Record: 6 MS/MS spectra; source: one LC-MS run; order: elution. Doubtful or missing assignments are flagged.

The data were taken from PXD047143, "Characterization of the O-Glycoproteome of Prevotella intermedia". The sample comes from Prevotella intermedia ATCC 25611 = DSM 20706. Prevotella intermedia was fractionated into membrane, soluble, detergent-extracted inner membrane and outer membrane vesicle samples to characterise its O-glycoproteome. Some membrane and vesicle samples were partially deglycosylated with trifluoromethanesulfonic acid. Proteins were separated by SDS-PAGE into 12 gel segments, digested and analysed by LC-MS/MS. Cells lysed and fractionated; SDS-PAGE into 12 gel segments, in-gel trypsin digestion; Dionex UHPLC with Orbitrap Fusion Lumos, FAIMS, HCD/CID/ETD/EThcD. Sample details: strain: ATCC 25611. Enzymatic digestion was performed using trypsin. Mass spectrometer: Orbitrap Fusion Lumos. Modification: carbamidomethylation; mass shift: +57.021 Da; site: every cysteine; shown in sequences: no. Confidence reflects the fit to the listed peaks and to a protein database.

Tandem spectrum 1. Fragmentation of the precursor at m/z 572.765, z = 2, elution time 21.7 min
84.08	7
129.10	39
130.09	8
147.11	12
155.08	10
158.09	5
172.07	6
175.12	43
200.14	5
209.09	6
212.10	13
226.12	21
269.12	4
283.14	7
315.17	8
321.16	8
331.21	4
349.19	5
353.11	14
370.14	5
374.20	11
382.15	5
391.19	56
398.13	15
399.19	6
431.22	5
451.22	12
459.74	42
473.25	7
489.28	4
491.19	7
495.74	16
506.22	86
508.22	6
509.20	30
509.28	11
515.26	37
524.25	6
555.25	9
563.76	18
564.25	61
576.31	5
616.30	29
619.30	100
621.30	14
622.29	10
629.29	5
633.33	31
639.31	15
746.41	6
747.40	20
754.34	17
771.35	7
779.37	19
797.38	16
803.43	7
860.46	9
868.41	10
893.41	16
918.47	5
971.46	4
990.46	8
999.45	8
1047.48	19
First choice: EN[-17.0265]GNKLDSER
Match probability: 0.70
Next best: none in contention
Precursor neutral mass: 1143.515 Da
Ion assignments:
175.12  y1
391.19  y3
506.22  y4
619.30  y5
747.40  y6
374.20  y6^2
431.22  y7^2
918.47  y8
459.74  y8^2
398.13  b4
639.31  b6
754.34  b7
158.09  y1-NH3
451.22  y8-NH3^2
508.22  b5-H2O
509.20  b5-NH3
621.30  b6-H2O
622.29  b6-NH3
370.14  a4
563.76  p-H2O^2
564.25  p-NH3^2
172.07  int GN
84.08  imm(K-NH3)

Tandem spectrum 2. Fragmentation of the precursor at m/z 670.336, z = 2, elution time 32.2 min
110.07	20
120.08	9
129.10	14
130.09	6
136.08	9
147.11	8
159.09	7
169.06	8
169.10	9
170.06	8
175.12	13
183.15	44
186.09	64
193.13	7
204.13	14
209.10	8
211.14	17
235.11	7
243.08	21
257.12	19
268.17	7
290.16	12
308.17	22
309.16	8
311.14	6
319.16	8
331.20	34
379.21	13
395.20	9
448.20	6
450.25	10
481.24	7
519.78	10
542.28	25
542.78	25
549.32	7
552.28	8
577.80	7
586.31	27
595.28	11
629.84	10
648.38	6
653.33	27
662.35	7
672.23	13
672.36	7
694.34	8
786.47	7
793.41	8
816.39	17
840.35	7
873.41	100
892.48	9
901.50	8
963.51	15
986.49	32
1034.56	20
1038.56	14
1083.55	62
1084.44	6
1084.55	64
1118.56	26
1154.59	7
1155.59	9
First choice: ANAPIGYTAYE[+14.0157]R
Match probability: 0.90
Next best: none in contention
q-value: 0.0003 | Precursor neutral mass: 1338.657 Da
Ion assignments:
175.12  y1
481.24  y3
552.28  y4
653.33  y5
816.39  y6
873.41  y7
986.49  y8
1083.55  y9
542.28  y9^2
1154.59  y10
577.80  y10^2
186.09  b2
257.12  b3
169.06  b2-NH3
268.17  int PIG
136.08  imm(Y)
542.78  y9^2+i
1084.55  y9+i
1155.59  y10+i

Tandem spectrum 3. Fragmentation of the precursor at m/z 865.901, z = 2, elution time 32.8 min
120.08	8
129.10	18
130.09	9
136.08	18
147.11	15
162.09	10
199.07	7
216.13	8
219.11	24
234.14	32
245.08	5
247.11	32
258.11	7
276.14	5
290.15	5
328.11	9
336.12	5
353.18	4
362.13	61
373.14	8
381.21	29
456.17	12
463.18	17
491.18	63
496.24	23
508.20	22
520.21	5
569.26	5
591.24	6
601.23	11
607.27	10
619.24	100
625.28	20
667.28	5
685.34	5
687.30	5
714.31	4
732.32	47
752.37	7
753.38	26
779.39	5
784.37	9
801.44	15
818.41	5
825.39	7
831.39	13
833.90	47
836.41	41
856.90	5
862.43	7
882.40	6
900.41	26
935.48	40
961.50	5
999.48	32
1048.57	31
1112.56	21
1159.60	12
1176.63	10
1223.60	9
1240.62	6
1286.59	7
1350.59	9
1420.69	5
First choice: [+26.0157]-YGDEQLVM[+15.9949]KEDFSK
Match probability: 0.85
Next best: none in contention
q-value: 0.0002 | Precursor neutral mass: 1729.787 Da
Ion assignments:
147.11  y1
234.14  y2
381.21  y3
496.24  y4
625.28  y5
753.38  y6
900.41  y7
999.48  y8
1112.56  y9
1240.62  y10
685.34  y11^2
247.11  b2
362.13  b3
491.18  b4
619.24  b5
732.32  b6
831.39  b7
1350.59  b11
129.10  y1-H2O
130.09  y1-NH3
216.13  y2-H2O
607.27  y5-H2O
836.41  y7-CH4SO
882.40  y7-H2O
935.48  y8-CH4SO
1048.57  y9-CH4SO
1176.63  y10-CH4SO
1223.60  y10-NH3
1420.69  y12-CH4SO
601.23  b5-H2O
714.31  b6-H2O
1286.59  b11-CH4SO
667.28  b11-NH3^2
162.09  a1
219.11  a2
463.18  a4
591.24  a5
833.90  p-CH4SO^2
856.90  p-H2O^2
245.08  int DE
258.11  int EQ
276.14  int M[+15.9949]K
373.14  int DEQ
520.21  int M[+15.9949]KED
120.08  imm(F)
136.08  imm(Y)

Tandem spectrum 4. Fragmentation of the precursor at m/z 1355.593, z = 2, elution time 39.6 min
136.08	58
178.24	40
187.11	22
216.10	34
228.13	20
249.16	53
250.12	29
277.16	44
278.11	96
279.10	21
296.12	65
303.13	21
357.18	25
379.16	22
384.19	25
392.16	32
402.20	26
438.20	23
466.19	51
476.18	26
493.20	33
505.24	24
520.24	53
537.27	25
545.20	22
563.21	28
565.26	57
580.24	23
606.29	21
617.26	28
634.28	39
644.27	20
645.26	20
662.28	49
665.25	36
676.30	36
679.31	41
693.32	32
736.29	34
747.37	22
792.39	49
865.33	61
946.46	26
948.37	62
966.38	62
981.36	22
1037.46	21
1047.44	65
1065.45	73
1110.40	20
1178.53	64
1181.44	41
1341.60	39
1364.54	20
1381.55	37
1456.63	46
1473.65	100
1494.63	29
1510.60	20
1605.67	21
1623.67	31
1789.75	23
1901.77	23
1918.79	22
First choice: VSTNYNIESNDPAEDDHAETVLYN
Match probability: 0.90
Next best: none in contention
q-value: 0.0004 | Precursor neutral mass: 2709.171 Da
Ion assignments:
296.12  y2
946.46  y8
1473.65  y13
1789.75  y16
1918.79  y17
187.11  b2
402.20  b4
565.26  b5
679.31  b6
792.39  b7
1901.77  b17
278.11  y2-H2O
279.10  y2-NH3
1456.63  y13-NH3
384.19  b4-H2O
662.28  b6-NH3
537.27  a5
303.13  int STN
357.18  int NIE
379.16  int TNY
392.16  int NYN
466.19  int STNY
493.20  int TNYN
505.24  int NYNI
520.24  int YNIE
665.25  int PAEDDH
136.08  imm(Y)

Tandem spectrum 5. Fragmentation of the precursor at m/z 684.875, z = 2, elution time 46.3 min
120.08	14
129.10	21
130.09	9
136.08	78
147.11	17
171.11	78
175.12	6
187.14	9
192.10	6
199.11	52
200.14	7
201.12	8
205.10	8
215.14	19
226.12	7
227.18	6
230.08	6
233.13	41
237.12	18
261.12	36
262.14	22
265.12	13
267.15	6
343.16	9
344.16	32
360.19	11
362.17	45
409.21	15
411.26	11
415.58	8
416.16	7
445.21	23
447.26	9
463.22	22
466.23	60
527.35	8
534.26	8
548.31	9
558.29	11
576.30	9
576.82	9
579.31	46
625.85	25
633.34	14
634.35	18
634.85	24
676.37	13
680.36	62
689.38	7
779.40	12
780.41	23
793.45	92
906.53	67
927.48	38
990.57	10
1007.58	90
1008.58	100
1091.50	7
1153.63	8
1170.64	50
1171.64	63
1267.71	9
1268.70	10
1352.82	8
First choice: TPYTIITIGFDK
Match probability: 0.50
Next best: TPYTIITLGFDK - 0.50
Mass alone cannot separate the I and L versions.
Precursor neutral mass: 1367.735 Da
Ion assignments for the leading candidate:
147.11  y1
262.14  y2
409.21  y3
466.23  y4
579.31  y5
680.36  y6
793.45  y7
906.53  y8
1007.58  y9
1170.64  y10
634.35  y11^2
199.11  b2
362.17  b3
463.22  b4
576.30  b5
689.38  b6
129.10  y1-H2O
130.09  y1-NH3
576.82  y10-H2O^2
344.16  b3-H2O
445.21  b4-H2O
558.29  b5-H2O
171.11  a2
548.31  a5
187.14  int TI-CO
205.10  int GF
215.14  int TI
227.18  int II
233.13  int PY-CO
237.12  int YT-CO
261.12  int PY
265.12  int YT
120.08  imm(F)
136.08  imm(Y)
634.85  y11^2+i
1008.58  y9+i
1171.64  y10+i

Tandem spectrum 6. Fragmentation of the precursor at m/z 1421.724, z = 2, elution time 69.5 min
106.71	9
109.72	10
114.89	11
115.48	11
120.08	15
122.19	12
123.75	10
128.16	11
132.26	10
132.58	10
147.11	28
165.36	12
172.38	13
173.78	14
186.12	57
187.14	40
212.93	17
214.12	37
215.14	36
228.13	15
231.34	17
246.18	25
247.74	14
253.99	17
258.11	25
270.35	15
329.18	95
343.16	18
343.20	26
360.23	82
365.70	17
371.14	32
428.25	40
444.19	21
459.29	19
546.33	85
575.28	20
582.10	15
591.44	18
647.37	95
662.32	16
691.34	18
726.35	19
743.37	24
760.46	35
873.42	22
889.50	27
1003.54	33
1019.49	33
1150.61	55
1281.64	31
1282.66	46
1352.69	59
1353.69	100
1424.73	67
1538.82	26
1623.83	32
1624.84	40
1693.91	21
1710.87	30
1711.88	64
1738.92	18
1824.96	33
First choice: TLNVEGFQELSSLAAMFNELTSVNVK via the M+1 peak
Match probability: 0.99
Next best: none in contention
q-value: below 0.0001 | Precursor neutral mass: 2841.433 Da (M+1 peak)
Ion assignments:
147.11  y1
246.18  y2
360.23  y3
459.29  y4
546.33  y5
647.37  y6
760.46  y7
889.50  y8
1003.54  y9
1150.61  y10
1281.64  y11
1352.69  y12
1710.87  y16
215.14  b2
329.18  b3
428.25  b4
343.20  y3-NH3
743.37  b7-H2O
187.14  a2
186.12  int NV-CO
214.12  int NV
228.13  int LN
258.11  int QE
343.16  int NVE
120.08  imm(F)
1353.69  y12+i
1711.88  y16+i